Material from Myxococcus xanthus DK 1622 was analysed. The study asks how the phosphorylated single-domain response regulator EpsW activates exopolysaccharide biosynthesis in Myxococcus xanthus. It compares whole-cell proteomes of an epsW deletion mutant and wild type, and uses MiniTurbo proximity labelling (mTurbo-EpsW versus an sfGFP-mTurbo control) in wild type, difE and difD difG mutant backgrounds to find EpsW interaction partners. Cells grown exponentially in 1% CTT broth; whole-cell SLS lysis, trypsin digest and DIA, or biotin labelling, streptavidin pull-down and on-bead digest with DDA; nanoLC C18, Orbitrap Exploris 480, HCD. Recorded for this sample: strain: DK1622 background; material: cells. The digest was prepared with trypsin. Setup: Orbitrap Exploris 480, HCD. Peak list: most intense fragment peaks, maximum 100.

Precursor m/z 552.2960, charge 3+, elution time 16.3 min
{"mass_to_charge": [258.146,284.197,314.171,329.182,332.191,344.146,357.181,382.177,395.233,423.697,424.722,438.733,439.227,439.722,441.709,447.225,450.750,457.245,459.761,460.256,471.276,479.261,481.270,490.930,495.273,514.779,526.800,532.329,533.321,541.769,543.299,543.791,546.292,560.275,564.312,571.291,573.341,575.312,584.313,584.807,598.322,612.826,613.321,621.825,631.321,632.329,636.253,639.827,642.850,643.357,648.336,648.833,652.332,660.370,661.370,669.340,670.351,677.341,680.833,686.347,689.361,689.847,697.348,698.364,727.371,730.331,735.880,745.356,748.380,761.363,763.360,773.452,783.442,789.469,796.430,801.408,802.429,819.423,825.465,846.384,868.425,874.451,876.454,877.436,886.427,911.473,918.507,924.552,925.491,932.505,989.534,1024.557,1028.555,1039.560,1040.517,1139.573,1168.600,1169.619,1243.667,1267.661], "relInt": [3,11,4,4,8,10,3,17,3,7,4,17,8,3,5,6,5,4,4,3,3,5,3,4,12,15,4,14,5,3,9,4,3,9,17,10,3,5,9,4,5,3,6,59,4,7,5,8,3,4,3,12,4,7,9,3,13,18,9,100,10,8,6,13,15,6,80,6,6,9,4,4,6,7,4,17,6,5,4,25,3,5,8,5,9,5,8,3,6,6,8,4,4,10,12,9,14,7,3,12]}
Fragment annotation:
y3 332.191
y4 447.225
y5 546.292
y8 801.408
y9^2+ 479.261
y10 1028.555
y10^2+ 514.779
y11^2+ 564.312
y12^2+ 621.825
y13^2+ 686.347
y14^2+ 735.880
b3 284.197
b7 698.364
y12-H2O^2+ 612.826
y12-NH3^2+ 613.321
y13-H2O^2+ 677.341
y14-NH3^2+ 727.371
b4-H2O 395.233
int GTV 258.146
int VED 344.146
int PGTVDK 598.322
Proposed sequence: ALVEDVARPGTVDKQG - 0.99
Theoretical neutral mass: 1653.8686 Da; Intensity explained: 43%; Backbone bonds with an ion: 10 of 15; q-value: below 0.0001; Protein: Inner membrane protein YqiK (MXAN_3571, Q1D6G2); Position in protein: 707-722; Species: Myxococcus xanthus; Order not shown by the fragments: A1-L2, P9-T11, K14-G16